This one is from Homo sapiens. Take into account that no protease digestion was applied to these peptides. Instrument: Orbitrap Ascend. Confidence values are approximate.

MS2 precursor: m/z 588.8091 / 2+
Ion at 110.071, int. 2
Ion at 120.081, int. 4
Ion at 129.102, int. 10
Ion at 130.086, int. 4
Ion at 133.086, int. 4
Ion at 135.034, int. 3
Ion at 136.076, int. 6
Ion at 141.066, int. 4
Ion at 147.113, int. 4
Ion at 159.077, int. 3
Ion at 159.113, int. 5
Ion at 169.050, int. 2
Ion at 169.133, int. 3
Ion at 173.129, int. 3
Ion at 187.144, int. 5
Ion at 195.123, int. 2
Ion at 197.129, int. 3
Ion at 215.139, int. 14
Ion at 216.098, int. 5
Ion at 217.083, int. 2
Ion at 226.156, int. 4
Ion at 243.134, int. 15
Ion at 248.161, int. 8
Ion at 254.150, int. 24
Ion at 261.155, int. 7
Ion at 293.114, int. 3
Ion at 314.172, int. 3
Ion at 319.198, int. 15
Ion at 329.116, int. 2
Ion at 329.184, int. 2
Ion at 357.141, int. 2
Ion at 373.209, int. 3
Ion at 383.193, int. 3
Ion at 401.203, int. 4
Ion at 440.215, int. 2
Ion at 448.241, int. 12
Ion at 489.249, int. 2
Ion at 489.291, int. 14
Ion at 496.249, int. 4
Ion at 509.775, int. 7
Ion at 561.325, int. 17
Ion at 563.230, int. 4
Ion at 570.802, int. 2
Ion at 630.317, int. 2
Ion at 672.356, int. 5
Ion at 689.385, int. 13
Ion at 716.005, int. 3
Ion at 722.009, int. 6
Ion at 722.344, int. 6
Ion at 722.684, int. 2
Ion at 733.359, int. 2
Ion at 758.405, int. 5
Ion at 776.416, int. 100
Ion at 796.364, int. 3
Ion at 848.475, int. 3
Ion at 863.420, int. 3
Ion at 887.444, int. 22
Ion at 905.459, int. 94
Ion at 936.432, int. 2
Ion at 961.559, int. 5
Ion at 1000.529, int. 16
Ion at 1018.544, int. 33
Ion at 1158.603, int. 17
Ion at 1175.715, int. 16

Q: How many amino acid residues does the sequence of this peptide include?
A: The peptide has 11 residues.

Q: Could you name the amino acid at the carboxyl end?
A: Lysine, symbol K.

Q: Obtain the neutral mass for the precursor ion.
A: By the relation M = (m/z − 1.00728) × 2, M is 1175.604 Da.

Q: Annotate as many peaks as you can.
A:
129.10	y1-18
130.09	y1-17
141.07	b2-18
147.11	y1
159.08	b2
187.14	internal TL-28
197.13	internal TL-18
215.14	internal TL
216.10	internal SQ
217.08	internal ES
243.13	internal LE
248.16	y2
254.15	b3-18
314.17	internal LEA
319.20	y3
329.18	internal SQL
373.21	a4
383.19	b4-18
401.20	b4
448.24	y4
509.78	y9^2
561.33	y5
672.36	y6-17
689.39	y6
758.41	y7-18
776.42	y7
887.44	y8-18
905.46	y8
1000.53	y9-18
1018.54	y9

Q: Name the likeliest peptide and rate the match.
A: GTLESQLEATK 0.99

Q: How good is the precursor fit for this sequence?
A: The calculated m/z equals 588.8090; accordingly, the error equals +0.2 ppm.

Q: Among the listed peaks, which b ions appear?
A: b2 and b4.

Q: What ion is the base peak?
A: m/z: 776.416 | Ion: y7 | Description: the last 7 residues (SQLEATK), charge 1+